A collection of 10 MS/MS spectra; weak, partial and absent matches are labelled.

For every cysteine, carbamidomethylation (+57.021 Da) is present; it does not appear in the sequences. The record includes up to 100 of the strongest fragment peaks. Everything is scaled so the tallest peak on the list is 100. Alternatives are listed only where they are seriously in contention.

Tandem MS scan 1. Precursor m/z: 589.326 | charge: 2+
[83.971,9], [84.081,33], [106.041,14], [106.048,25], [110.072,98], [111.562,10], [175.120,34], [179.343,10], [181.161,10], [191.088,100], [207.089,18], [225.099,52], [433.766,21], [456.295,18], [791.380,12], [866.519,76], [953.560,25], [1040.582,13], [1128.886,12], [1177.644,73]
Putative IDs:
* HSSPNAKPLAR (0.99)
Mods: none; Molecular formula: C50H84N18O15; Backbone bonds with an ion: 5 of 10; Precursor neutral mass: 1176.637 Da; Order not shown by the fragments: P4-K7, P8-A10
Peak annotations: immonium H (110.07); y8 (866.52); prec (1177.64); b2 (225.10); y1 (175.12); immonium K-NH3 (84.08); y9 (953.56); y8++ (433.77); b2-H2O (207.09); y4 (456.30); y10 (1040.58)

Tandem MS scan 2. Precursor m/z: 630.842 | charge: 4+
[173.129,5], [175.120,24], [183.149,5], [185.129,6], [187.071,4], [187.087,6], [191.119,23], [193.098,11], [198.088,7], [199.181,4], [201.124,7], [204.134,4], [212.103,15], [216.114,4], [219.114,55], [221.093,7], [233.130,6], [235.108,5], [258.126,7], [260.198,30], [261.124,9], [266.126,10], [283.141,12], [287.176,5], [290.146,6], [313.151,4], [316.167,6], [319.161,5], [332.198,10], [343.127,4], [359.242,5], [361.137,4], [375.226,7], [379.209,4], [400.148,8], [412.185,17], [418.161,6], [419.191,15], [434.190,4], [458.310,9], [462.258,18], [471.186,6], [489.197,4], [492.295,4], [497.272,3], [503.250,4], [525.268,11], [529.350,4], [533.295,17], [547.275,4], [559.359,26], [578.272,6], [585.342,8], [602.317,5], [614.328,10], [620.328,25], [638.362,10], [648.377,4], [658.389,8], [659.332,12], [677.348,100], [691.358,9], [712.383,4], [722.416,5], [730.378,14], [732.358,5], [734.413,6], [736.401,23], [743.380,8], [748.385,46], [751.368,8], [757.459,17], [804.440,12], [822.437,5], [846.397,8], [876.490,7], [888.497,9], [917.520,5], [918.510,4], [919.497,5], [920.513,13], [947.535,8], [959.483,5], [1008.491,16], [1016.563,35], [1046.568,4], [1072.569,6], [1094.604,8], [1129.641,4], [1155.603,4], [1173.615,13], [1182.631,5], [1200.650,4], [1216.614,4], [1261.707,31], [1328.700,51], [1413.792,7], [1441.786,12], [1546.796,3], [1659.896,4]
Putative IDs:
* FALPNAEILIHQPSAGLAGSASDIK (0.99)
Mods: none; Molecular formula: C113H182N30O35; Backbone bonds with an ion: 14 of 24; Precursor neutral mass: 2519.339 Da; Order not shown by the fragments: F1-A2, N5-A6, I8-Q12, P13-G16, I24-K25
Peak annotations: y7 (677.35); b2 (219.11); y8 (748.39); y2 (260.20); y6 (620.33); a2 (191.12); y4 (462.26); internal PNAE (412.19); y5 (533.30); y13 (1173.62); y7-H2O (659.33); internal PNA (283.14); internal PNAEI (525.27); b3 (332.20); b6 (614.33); b7 (743.38); y3 (375.23); y6-H2O (602.32); b16 (1659.90); y13-H2O (1155.60); internal QPS (313.15); internal SASD (361.14); internal IHQ (379.21); internal LIHQ (492.30); y21++ (1046.57); internal PSAGLA (497.27)

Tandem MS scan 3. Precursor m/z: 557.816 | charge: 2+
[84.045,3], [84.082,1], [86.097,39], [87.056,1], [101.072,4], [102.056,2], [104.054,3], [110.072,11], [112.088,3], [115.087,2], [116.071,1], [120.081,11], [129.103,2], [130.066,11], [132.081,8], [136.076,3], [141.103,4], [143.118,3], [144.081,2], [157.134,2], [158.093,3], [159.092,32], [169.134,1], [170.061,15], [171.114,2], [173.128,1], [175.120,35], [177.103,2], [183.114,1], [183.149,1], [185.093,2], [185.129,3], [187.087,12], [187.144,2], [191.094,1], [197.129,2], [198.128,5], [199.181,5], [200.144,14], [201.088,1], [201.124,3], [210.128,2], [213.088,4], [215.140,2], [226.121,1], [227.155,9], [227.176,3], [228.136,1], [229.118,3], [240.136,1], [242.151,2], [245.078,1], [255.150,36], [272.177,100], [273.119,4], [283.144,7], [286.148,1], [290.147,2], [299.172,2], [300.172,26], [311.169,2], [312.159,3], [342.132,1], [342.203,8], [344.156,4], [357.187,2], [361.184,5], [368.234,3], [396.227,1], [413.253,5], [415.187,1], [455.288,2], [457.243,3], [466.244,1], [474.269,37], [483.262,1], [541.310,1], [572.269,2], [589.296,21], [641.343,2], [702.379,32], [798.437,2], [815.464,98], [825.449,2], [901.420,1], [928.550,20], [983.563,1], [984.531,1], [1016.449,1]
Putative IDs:
* WILLDLADR (0.99)
Mods: none; Molecular formula: C52H83N13O14; Backbone bonds with an ion: 8 of 8; Precursor neutral mass: 1113.617 Da; Order not shown by the fragments: none
Peak annotations: a2 (272.18); y7 (815.46); immonium L/I (86.10); y4 (474.27); y1 (175.12); immonium W (159.09); y6 (702.38); b2 (300.17); y5 (589.30); y8 (928.55); internal LLD (342.20); internal IL-CO (199.18); b3 (413.25); y3 (361.18); y3-NH3 (344.16); y2-NH3 (273.12); internal LD (229.12); internal IL (227.18); internal LA (185.13); internal LD-CO (201.12); y1-NH3 (158.09); immonium R-NH3 (112.09); y4-NH3 (457.24); y7-NH3 (798.44); y2 (290.15); internal LA-CO (157.13); internal ILLD (455.29); y5-NH3 (572.27); y5-H2O++ (286.15); internal DLAD (415.19)

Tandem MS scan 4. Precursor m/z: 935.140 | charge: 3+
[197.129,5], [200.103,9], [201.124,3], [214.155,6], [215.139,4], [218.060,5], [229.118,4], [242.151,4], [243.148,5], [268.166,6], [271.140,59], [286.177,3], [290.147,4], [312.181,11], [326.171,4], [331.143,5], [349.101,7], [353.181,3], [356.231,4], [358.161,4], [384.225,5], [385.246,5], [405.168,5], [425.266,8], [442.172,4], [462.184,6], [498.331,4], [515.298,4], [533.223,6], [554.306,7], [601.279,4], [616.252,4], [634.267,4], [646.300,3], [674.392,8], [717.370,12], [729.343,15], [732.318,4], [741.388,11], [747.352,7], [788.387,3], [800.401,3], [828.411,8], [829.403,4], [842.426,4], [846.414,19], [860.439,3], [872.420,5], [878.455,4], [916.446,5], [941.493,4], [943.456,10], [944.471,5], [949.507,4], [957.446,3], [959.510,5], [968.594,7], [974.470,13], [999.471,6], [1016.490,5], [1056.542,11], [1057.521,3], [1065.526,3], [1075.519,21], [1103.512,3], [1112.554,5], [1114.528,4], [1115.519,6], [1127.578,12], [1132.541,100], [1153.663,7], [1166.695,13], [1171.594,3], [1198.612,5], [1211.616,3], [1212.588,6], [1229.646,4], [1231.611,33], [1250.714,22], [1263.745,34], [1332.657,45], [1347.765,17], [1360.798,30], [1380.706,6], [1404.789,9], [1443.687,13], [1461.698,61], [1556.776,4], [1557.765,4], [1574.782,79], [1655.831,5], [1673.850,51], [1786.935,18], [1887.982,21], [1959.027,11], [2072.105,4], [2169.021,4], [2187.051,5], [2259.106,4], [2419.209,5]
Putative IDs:
* AAQIGCMLATLVIETVGTQEYELHR (0.99)
Mods: only the fixed ones; Molecular formula: C121H199N33O39S2; Backbone bonds with an ion: 20 of 24; Precursor neutral mass: 2802.398 Da; Order not shown by the fragments: A1-Q3, G5-C6, H24-R25
Peak annotations: y9 (1132.54); y13 (1574.78); y12 (1461.70); b3 (271.14); y14 (1673.85); y11 (1332.66); y10 (1231.61); y8 (1075.52); y16 (1887.98); y6 (846.41); y15 (1786.94); y7 (974.47); y12-H2O (1443.69); y5 (717.37); y17 (1959.03); y2 (312.18); internal AQ (200.10); y3 (425.27); internal GCM (349.10); y4 (554.31); y9-NH3 (1115.52); b10-H2O (999.47); internal QI-CO (214.16); internal IGCM (462.18); internal LAT-H2O (268.17); internal TL-H2O (197.13); b9 (916.45); b4 (384.23); internal GC (218.06); internal ATLV (385.25); b11-H2O (1112.55); internal IGC (331.14); y14-H2O (1655.83); a3 (243.15); internal QI (242.15); b6 (601.28); b12 (1229.65); y13-NH3 (1557.77); y9-H2O (1114.53); b7 (732.32); a4 (356.23); y18 (2072.11); internal TL (215.14); y13-H2O (1556.78); y7-NH3 (957.45); internal TV (201.12); internal LAT (286.18)

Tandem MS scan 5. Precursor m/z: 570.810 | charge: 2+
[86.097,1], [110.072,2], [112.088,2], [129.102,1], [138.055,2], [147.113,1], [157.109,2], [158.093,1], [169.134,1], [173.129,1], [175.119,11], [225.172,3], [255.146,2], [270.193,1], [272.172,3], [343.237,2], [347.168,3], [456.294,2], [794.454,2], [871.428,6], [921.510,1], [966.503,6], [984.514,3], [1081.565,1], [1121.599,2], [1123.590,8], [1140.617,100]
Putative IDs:
* RLPQVAEGDR (0.90)
Mods: none; Molecular formula: C47H81N17O16; Backbone bonds with an ion: 4 of 9; Precursor neutral mass: 1139.605 Da; Order not shown by the fragments: P3-E7, G8-D9
Peak annotations: prec (1140.62); y1 (175.12); y8 (871.43); b9 (966.50); y9 (984.51); y3 (347.17); b7 (794.45); y1-H2O (157.11); immonium R-NH3 (112.09); b2 (270.19); y1-NH3 (158.09); immonium L/I (86.10)

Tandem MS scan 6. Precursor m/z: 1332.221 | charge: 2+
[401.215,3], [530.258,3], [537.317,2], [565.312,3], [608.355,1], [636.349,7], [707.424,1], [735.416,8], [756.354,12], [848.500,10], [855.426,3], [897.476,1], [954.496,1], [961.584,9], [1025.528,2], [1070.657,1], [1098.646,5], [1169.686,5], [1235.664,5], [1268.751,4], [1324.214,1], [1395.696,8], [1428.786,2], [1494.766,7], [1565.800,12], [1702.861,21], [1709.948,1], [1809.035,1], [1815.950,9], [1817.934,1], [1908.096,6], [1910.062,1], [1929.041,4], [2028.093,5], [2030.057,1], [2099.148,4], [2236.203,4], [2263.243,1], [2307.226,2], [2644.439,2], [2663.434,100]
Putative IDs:
* LGSVAHAVLLHAVCPIAVVPEEPER (0.99)
Mods: only the fixed ones; Molecular formula: C119H195N33O34S; Backbone bonds with an ion: 17 of 24; Precursor neutral mass: 2662.427 Da; Order not shown by the fragments: L1-V4, P15-I16, P20-E21, P23-R25
Peak annotations: prec (2663.43); y15 (1702.86); y14 (1565.80); y6 (756.35); b9 (848.50); b10 (961.58); y16 (1815.95); b8 (735.42); y12 (1395.70); y13 (1494.77); b7 (636.35); b19 (1908.10); y11 (1235.66); y18 (2028.09); b12 (1169.69); b11 (1098.65); y17 (1929.04); b13 (1268.75); y20 (2236.20); y19 (2099.15); y3 (401.22); y7 (855.43); b6 (565.31); y4 (530.26); b14 (1428.79); y9 (1025.53); a6 (537.32); y21 (2307.23); b22 (2263.24); a7 (608.36); a8 (707.42); b18 (1809.04); b17 (1709.95); y8 (954.50)

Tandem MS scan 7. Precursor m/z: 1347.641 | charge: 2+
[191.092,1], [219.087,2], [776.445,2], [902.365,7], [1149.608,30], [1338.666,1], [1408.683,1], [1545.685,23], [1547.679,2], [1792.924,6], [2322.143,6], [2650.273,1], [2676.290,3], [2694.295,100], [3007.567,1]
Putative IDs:
* WADREEDITAVSGDPFEVGQVFAR (0.60)
Precursor neutral mass: 2693.267 Da
Peak annotations: prec (2694.30); y10 (1149.61); b14 (1545.69); b7 (902.37); y21 (2322.14); y17 (1792.92); y7 (776.45); y13 (1408.68)

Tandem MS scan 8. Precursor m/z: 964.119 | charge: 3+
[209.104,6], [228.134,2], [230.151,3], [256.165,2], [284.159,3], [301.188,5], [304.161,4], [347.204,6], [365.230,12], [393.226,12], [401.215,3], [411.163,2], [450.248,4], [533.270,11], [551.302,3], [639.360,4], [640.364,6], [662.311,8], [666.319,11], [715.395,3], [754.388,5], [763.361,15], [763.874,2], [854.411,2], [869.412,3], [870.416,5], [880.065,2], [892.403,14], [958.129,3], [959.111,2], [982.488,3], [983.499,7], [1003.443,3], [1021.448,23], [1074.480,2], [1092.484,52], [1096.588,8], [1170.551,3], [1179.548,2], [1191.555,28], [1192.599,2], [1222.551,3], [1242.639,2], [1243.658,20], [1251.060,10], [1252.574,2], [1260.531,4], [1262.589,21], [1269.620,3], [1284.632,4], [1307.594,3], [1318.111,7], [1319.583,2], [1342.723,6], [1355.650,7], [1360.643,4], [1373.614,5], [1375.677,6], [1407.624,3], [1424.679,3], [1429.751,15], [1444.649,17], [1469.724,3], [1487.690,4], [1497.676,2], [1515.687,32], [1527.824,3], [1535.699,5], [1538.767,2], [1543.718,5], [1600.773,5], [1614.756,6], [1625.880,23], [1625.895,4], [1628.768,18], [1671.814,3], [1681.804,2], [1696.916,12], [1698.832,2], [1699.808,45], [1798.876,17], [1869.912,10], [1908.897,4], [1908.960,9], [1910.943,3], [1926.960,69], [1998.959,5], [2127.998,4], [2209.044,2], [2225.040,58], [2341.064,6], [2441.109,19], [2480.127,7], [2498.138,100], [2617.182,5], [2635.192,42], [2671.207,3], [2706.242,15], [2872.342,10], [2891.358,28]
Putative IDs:
* ALAHGTDCRPLYCLAVAEETEGETAR (0.99)
Mods: only the fixed ones; Molecular formula: C120H192N36O43S2; Backbone bonds with an ion: 19 of 25; Precursor neutral mass: 2889.335 Da; Order not shown by the fragments: A1-L2, C8-R9, P10-L11, G22-E23, T24-R26
Peak annotations: y22 (2498.14); y19 (2225.04); y10 (1092.48); b15 (1699.81); y23 (2635.19); b13 (1515.69); y11 (1191.56); y9 (1021.45); y12 (1262.59); y21 (2441.11); b14 (1628.77); b16 (1798.88); y24 (2706.24); y7 (763.36); y8 (892.40); a4 (365.23); b4 (393.23); b7 (666.32); y5 (533.27); b17 (1869.91); y6 (662.31); b12 (1355.65); y22-H2O (2480.13); y23++ (1318.11); y3 (347.20); b21-NH3 (2341.06); internal AH (209.10); y13 (1375.68); b18 (1998.96); a14 (1600.77); y23-H2O (2617.18); y14 (1535.70); b5 (450.25); a13 (1487.69); y17 (1908.90); b19 (2128.00); prec-H2O+++ (958.13); y9-H2O (1003.44); a15 (1671.81); b6 (551.30); b13-H2O (1497.68); b15-H2O (1681.80); b11 (1192.60); internal HGTD (411.16); b3 (256.17); b21++ (1179.55); y10-H2O (1074.48)

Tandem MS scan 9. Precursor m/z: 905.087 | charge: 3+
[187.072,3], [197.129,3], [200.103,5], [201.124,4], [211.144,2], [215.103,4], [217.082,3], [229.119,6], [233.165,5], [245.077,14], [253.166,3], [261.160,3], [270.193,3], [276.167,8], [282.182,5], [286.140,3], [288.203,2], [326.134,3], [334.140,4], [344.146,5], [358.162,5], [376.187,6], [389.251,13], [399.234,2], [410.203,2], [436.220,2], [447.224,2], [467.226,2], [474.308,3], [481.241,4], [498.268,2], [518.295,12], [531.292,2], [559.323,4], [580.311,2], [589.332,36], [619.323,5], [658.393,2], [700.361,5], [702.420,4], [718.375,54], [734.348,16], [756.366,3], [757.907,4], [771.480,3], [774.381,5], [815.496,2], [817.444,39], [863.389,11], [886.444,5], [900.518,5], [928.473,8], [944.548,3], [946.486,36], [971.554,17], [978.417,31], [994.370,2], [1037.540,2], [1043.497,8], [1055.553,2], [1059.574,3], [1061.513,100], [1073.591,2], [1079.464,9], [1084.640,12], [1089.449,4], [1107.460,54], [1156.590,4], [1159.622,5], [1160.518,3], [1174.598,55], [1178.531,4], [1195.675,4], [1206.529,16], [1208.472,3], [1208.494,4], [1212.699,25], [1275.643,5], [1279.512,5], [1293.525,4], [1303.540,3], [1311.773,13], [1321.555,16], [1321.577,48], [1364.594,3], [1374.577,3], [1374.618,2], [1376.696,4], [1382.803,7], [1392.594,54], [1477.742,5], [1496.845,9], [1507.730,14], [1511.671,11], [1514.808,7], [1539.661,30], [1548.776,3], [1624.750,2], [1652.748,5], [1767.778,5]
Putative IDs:
* LREGYDEDEVDAFLDEVEAELTR (0.99)
Mods: none; Molecular formula: C116H177N29O46; Backbone bonds with an ion: 19 of 22; Precursor neutral mass: 2712.239 Da; Order not shown by the fragments: L1-R2, G4-Y5, T22-R23
Peak annotations: y9 (1061.51); y10 (1174.60); b12 (1392.59); b9 (1107.46); y6 (718.38); y7 (817.44); y5 (589.33); y8 (946.49); b8 (978.42); b13 (1539.66); b11 (1321.56); b6 (734.35); b10 (1206.53); y13 (1507.73); internal DE (245.08); y3 (389.25); y4 (518.30); a13 (1511.67); b7 (863.39); a9 (1079.46); y2 (276.17); y9-H2O (1043.50); y8-H2O (928.47); internal EV (229.12); internal FLD (376.19); y6-H2O (700.36); b15 (1767.78); b14 (1652.75); b5 (619.32); internal DEV (344.15); internal FL-CO (233.17); internal LDE (358.16); b9-H2O (1089.45); internal DAF (334.14); a10 (1178.53); y10-H2O (1156.59); internal EV-CO (201.12); internal VD (215.10); a12 (1364.59); internal DE-CO (217.08); b2 (270.19); b2-NH3 (253.17); b12-H2O (1374.58); b11-H2O (1303.54); internal EG (187.07); internal DEV-H2O (326.13); internal FL (261.16); internal VDA (286.14); internal DAFL (447.22); a14 (1624.75); b3 (399.23)

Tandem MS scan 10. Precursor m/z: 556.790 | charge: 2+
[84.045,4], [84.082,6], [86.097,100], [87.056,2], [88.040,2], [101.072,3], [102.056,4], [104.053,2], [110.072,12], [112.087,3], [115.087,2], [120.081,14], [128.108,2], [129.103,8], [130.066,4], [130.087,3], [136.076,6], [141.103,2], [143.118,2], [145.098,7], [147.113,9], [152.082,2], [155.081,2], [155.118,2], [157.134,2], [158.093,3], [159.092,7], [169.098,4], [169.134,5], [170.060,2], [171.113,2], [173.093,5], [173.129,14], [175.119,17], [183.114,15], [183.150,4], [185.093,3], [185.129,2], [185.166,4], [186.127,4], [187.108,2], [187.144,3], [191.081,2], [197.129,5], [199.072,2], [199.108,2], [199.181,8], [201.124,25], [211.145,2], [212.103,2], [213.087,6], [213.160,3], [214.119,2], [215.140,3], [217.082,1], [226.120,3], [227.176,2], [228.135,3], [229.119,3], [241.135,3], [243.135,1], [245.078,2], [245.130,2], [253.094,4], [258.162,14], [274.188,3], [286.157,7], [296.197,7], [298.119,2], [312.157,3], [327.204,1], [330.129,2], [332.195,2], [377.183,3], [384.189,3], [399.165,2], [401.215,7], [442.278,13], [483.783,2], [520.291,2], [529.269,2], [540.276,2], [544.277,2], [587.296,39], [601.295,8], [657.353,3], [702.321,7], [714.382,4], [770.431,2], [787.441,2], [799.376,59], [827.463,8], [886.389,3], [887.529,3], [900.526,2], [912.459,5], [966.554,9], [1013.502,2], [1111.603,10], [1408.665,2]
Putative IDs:
* VTIPDWPER (0.99)
Mods: none; Molecular formula: C51H77N13O15; Backbone bonds with an ion: 7 of 8; Precursor neutral mass: 1111.565 Da; Order not shown by the fragments: P7-E8
Peak annotations: immonium L/I (86.10); y6 (799.38); y4 (587.30); b2 (201.12); y1 (175.12); b2-H2O (183.11); a2 (173.13); immonium W (159.09); y3 (401.22); y5 (702.32); b3-H2O (296.20); internal PD (213.09); y7 (912.46); internal TI-H2O (197.13); immonium E-H2O (84.05); internal IP-CO (183.15); immonium E (102.06); y3-NH3 (384.19); y1-NH3 (158.09); internal TI-CO (187.14); internal PD-CO (185.09); internal TI (215.14); immonium R-NH3 (112.09); internal IP (211.15); immonium D (88.04); internal PDW (399.17); y8 (1013.50)

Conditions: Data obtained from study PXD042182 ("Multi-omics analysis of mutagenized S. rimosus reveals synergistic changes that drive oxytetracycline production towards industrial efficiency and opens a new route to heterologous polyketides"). Organism: Streptomyces rimosus subsp. rimosus. The protease here was trypsin. The instrument used was Q Exactive HF. Charge deconvolution was applied to those fragments whose charge was readable.